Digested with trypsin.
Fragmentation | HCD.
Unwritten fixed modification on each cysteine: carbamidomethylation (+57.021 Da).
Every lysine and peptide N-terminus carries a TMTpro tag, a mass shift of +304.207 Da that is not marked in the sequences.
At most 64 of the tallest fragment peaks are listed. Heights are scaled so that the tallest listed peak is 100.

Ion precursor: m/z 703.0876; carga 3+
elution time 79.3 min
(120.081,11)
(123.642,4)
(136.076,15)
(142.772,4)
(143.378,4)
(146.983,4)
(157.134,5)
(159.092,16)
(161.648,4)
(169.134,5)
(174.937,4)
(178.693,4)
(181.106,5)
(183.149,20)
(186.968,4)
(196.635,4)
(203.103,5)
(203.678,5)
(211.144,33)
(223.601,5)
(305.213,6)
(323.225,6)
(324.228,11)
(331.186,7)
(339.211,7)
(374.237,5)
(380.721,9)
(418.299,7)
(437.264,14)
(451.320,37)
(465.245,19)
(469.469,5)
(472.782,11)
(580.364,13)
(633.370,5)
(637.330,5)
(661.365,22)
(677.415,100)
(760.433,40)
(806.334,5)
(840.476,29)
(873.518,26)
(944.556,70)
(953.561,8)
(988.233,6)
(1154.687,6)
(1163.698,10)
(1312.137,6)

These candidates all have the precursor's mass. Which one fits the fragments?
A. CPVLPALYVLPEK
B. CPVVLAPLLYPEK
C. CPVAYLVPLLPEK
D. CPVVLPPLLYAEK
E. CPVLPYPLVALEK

B, i.e. CPVVLAPLLYPEK.

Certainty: 99%
Fragment ions: 451.320 -> y1 +K, 580.364 -> y2 +E, 677.415 -> y3 +P, 339.211 -> y3(2+), 840.476 -> y4 +Y, 953.561 -> y5 +L, 1163.698 -> y7 +PL, 465.245 -> b1 +C, 661.365 -> b3 +PV, 760.433 -> b4 +V, 873.518 -> b5 +L, 944.556 -> b6 +A, 1154.687 -> b8 +PL, 633.370 -> a3, 183.149 -> int. PL-CO, 211.144 -> int. PL, 324.228 -> int. PLL, 136.076 -> imm. Y, 305.213 -> whole tag